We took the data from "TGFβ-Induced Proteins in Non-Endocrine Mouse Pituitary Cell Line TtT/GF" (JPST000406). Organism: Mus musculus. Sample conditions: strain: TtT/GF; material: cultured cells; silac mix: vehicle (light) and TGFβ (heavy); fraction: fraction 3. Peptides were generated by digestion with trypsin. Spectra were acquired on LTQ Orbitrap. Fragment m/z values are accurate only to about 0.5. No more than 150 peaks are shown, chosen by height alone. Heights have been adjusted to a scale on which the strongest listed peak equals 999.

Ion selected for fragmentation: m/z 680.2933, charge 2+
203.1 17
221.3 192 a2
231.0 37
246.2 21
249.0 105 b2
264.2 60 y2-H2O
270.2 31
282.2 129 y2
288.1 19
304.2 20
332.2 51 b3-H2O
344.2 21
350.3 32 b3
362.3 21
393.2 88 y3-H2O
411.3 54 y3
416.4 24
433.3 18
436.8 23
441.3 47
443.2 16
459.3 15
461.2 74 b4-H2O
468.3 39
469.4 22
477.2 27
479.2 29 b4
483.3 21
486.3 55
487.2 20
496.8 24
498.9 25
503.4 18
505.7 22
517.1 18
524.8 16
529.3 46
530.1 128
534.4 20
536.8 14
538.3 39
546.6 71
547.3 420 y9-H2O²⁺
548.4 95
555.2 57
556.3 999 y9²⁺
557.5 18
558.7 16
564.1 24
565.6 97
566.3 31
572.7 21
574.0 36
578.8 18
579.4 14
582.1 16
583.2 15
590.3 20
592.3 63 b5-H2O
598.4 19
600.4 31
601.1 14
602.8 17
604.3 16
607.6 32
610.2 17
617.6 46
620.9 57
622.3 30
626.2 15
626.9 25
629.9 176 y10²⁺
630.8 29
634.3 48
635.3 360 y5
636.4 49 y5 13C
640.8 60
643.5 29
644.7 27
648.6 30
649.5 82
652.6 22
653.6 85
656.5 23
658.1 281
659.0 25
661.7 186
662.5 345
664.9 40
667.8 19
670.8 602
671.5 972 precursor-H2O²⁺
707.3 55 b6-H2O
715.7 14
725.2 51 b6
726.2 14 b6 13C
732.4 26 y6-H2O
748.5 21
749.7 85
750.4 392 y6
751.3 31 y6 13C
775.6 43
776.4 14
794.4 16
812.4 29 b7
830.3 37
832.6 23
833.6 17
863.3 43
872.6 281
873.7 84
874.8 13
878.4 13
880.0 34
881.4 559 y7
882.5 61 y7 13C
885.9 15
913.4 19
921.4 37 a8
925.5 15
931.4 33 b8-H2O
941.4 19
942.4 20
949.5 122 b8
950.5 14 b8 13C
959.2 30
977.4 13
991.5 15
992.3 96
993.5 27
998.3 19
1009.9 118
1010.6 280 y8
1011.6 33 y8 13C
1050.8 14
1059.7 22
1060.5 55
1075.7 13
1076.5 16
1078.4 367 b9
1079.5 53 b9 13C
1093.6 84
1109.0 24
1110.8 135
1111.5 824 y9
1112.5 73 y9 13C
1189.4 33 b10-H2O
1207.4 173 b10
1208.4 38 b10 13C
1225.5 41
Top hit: TFTEMDSHEEK(+6) - 99%
Mods: a heavy SILAC label on K11
Elemental formula: C50[13C]6H84N14O23S
Theoretical neutral mass: 1358.5756 Da
Error: -2.6 ppm
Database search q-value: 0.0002
Source protein: Coatomer subunit delta (Arcn1, Q5XJY5)
Protein positions: 132-142
Organism: Mus musculus
Measured neutral mass: 1358.572 Da